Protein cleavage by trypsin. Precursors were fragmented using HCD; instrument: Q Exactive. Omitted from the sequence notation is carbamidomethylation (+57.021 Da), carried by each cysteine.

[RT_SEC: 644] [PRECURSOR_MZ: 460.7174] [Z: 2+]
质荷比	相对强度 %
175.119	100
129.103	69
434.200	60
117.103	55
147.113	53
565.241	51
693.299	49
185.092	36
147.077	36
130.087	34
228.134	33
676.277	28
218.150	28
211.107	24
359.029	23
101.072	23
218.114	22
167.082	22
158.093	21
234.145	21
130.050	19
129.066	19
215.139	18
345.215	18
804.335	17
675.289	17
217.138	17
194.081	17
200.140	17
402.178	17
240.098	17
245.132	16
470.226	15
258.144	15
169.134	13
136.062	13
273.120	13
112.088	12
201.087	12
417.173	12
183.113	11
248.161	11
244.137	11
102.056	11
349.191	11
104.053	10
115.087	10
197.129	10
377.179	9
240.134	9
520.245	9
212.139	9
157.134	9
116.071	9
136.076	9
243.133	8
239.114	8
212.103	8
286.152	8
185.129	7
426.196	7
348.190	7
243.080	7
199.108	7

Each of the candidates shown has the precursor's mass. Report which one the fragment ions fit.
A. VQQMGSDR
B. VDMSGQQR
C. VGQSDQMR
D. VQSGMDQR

VQQMGSDR, listed as A. Matched b and y ions: 6 for A, 1 for B, 1 for C and 3 for D.

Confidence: confident
Peak identities: y1 at 175.119; y4 at 434.200; y5 at 565.241; y6 at 693.299; b2 at 228.134; y6-NH3 at 676.277; b2-NH3 at 211.107; imm(Q) at 101.072; y1-NH3 at 158.093; y7-NH3 at 804.335; y6-H2O at 675.289; a2 at 200.140; y7-H2O(2+) at 402.178; y2-NH3 at 273.120; imm(R-NH3) at 112.088; y4-NH3 at 417.173; imm(M) at 104.053; y3 at 377.179